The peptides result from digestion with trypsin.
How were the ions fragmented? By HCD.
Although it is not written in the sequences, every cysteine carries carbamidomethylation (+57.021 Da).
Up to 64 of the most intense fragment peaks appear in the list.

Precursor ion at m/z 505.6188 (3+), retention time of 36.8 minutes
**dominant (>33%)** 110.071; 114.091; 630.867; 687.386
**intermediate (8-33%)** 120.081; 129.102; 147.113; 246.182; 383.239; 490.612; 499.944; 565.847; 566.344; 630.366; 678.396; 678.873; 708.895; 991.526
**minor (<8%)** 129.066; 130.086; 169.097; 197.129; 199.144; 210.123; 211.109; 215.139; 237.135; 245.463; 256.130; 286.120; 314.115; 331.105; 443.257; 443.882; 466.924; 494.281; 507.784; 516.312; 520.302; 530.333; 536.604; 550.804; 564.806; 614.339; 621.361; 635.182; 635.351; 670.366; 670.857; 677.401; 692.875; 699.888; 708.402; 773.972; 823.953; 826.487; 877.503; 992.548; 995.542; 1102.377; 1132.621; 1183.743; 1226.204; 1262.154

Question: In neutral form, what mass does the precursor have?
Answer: With 1.00728 as the proton mass, (m/z − 1.00728) × 3 = 1513.835 Da.

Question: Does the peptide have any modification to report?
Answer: Yes. The peptide carries the following: acetylation on the N-terminus.

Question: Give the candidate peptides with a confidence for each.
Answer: (+42.01)-VNEVERLIHHVK (0.99)

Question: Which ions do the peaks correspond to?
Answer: immonium H = 110.071, a1 = 114.091, y1-H2O = 129.102, y1-NH3 = 130.086, y1 = 147.113, int. HV = 237.135, y2 = 246.182, b2 = 256.130, y3 = 383.239, p-NH3(3+) = 499.944, y8(2+) = 516.312, y4 = 520.302, y9(2+) = 565.847, y9(2+) isotope = 566.344, y10-H2O(2+) = 621.361, y10(2+) = 630.366, y10(2+) isotope = 630.867, b10(2+) = 635.351, y11-NH3(2+) = 678.873, y11(2+) = 687.386, b8 = 995.542, b9 = 1132.621